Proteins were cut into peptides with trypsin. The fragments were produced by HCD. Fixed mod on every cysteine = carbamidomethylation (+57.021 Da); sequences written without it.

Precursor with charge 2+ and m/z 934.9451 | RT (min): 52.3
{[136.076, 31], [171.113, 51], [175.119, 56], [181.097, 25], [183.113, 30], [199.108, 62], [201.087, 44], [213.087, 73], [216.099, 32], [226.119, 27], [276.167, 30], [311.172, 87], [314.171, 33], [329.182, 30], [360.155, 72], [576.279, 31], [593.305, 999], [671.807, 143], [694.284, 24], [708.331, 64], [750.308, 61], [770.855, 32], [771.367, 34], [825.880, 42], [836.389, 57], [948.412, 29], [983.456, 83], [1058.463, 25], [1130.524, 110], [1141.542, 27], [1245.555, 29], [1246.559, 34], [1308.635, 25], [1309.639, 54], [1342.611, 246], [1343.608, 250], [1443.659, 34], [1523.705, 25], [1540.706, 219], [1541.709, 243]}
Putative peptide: LSQPTPDFFQDPGYTR (high)
Modifications: none
Calculated monoisotopic mass: 1867.8741 Da
Mass error: +0.8 ppm
Explained intensity: 91%
Cleavages seen: 11 of 15
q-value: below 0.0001
Residues the ladder does not order: L1-Q3, P12-Y14
Annotation: 136.076: Y immonium, 171.113: int(PT-CO), 175.119: y1, 181.097: int(PT-H2O), 183.113: b2-H2O, 199.108: int(PT), 213.087: int(PD), 216.099: int(SQ), 226.119: int(QP), 276.167: y2, 311.172: b3-H2O, 329.182: b3, 360.155: int(PDF), 576.279: y5-NH3, 593.305: y5, 671.807: y11^2, 708.331: y6, 750.308: int(PDFFQD), 770.855: y13^2, 825.880: y14-H2O^2, 836.389: y7, 983.456: y8, 1130.524: y9, 1245.555: y10, 1246.559: y10 13C, 1342.611: y11, 1343.608: y11 13C, 1443.659: y12, 1540.706: y13, 1541.709: y13 13C